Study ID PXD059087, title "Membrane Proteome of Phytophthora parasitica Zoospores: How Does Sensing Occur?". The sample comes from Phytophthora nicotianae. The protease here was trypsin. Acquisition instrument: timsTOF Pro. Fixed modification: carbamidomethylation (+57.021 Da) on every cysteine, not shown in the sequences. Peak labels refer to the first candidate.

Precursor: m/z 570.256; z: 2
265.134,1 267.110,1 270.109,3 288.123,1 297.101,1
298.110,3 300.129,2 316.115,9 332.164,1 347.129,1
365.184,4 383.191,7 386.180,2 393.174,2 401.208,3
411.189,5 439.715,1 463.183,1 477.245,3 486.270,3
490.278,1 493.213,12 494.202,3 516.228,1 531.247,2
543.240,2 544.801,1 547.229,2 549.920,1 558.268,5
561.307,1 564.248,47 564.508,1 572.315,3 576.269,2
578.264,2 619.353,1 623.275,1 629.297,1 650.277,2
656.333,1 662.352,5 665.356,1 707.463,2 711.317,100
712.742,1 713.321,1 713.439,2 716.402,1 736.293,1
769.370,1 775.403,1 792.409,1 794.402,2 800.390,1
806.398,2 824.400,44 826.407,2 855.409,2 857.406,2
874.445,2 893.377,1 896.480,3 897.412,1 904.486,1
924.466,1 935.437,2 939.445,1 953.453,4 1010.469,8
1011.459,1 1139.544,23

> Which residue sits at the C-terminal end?
Lysine, K.

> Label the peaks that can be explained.
288.123: a3, 298.110: b3-18, 316.115: b3, 411.189: b4-18, 493.213: y4, 547.229: y5-17, 564.248: y5, 576.269: b5, 629.297: b6-18, 711.317: y6, 806.398: y7-18, 824.400: y7, 935.437: y8-18, 953.453: y8, 1010.469: y9

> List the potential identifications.
EGEIFACDAK (prob. 99%)

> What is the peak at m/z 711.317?
m/z 711.317 represents y6, namely the last 6 residues (FACDAK), charge 1+.